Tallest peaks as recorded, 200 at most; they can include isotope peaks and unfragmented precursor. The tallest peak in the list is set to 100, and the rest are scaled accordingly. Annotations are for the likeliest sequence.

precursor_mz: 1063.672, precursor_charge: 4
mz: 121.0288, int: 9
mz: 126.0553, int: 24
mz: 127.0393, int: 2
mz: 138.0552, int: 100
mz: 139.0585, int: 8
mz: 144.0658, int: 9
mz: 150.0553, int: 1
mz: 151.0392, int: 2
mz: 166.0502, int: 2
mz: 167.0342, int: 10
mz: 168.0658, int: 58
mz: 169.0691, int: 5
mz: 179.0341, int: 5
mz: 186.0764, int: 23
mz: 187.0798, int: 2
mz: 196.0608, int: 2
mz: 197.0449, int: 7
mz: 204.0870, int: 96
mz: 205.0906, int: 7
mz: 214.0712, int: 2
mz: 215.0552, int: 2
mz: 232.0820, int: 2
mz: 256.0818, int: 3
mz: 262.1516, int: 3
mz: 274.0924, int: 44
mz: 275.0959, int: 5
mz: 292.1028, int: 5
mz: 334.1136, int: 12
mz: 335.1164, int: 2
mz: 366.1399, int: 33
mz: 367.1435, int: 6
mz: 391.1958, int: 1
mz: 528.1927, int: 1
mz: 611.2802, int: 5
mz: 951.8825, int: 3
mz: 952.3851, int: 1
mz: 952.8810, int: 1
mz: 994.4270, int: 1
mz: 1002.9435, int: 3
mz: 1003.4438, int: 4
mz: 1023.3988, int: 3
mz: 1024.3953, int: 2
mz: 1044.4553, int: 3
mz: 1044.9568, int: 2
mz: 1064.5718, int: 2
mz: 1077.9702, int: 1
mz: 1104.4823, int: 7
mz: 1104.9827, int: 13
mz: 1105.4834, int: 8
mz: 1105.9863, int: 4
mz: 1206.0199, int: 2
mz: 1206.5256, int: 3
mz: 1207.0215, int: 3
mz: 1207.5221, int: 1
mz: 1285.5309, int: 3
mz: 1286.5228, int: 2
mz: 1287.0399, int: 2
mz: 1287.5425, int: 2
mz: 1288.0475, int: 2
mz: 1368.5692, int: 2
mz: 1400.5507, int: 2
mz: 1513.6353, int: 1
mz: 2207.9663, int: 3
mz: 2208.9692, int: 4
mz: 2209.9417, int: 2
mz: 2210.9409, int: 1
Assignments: {"138.0552": "oxonium HexNAc fragment", "139.0585": "oxonium HexNAc fragment isotope", "144.0658": "oxonium HexNAc fragment", "168.0658": "oxonium HexNAc-2H2O", "169.0691": "oxonium HexNAc-2H2O isotope", "186.0764": "oxonium HexNAc-H2O", "187.0798": "oxonium HexNAc-H2O isotope", "204.0870": "oxonium HexNAc", "205.0906": "oxonium HexNAc isotope", "262.1516": "y2", "274.0924": "oxonium NeuAc-H2O", "275.0959": "oxonium NeuAc-H2O isotope", "292.1028": "oxonium NeuAc", "366.1399": "oxonium HexHexNAc", "367.1435": "oxonium HexHexNAc isotope", "528.1927": "oxonium Hex2HexNAc", "611.2802": "y5", "1002.9435": "Y0^2", "1003.4438": "Y0^2 isotope", "1023.3988": "y8", "1024.3953": "y8 isotope", "1104.4823": "Y1^2", "1104.9827": "Y1^2 isotope", "1105.4834": "Y1^2 2nd isotope", "1105.9863": "Y1^2 3rd isotope", "1206.0199": "Y2^2", "1206.5256": "Y2^2 isotope", "1207.0215": "Y2^2 2nd isotope", "1207.5221": "Y2^2 3rd isotope", "1285.5309": "y10", "1400.5507": "y11", "1513.6353": "y12", "2207.9663": "Y1", "2208.9692": "Y1 isotope"}
Putative peptide: LN[Glycan:HexNAc5Hex4NeuAc2]YTLDYVC[Carbamidomethyl]HDGYESR selected as M+1
Certainty: 90%
Mods: an N-glycan of composition HexNAc5Hex4NeuAc2 on N2 and carbamidomethylation on C9
Elemental formula: C173H264N30O91S
Explained intensity: 81%
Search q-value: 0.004
Source protein: Complement factor H (CFH, F7E3H8)
Protein positions: 536-551
Precursor neutral mass: 4250.659 Da (M+1 peak)
Order taken from the database: L1-T4, Y7-V8, C9-D11, G12-E14, S15-R16

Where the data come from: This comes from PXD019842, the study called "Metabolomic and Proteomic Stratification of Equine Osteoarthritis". The sample under study is from Equus caballus. The sample: material: synovial fluid; extract: ProteoMiner depleted. Digestion protease: trypsin. Acquisition was done on Q Exactive.